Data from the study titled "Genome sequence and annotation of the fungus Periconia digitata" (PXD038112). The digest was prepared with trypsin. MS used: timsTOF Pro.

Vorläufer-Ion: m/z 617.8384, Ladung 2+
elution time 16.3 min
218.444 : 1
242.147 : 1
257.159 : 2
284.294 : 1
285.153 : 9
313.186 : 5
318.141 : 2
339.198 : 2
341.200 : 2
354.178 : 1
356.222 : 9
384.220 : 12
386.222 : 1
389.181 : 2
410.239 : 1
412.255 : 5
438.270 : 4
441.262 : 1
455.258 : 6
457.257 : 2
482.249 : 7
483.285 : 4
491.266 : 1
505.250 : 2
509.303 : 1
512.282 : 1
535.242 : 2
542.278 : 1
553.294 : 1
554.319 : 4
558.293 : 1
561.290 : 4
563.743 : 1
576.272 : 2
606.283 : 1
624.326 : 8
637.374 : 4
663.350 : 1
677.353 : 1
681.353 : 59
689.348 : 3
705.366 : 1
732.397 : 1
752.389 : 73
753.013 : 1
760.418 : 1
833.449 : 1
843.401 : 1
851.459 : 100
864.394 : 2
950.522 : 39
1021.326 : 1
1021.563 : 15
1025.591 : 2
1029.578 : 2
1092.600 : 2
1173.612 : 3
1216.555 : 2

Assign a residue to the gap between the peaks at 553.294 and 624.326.
With a residue mass of 71.037, alanine (A) matches the gap of 71.032.

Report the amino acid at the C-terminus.
K (lysine).

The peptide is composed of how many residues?
Peptide length = 14 residues.

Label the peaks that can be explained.
* 482.249 = y4+
* 553.294 = y5+ +A
* 624.326 = y6+ +A
* 681.353 = y7+ +G
* 752.389 = y8+ +A
* 851.459 = y9+ +V
* 950.522 = y10+ +V
* 1021.563 = y11+ +A
* 1092.600 = y12+ +A
* 285.153 = b4+
* 384.220 = b5+ +V
* 483.285 = b6+ +V
* 554.319 = b7+ +A
* 663.350 = y7-H2O+
* 833.449 = y9-H2O+
* 257.159 = a4+
* 242.147 = int. AAV
* 313.186 = int. AAAV

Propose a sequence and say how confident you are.
AAAAVVAGAAYTAK
Probability correct: 99%
Alternatives: n/a

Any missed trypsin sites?
None were missed.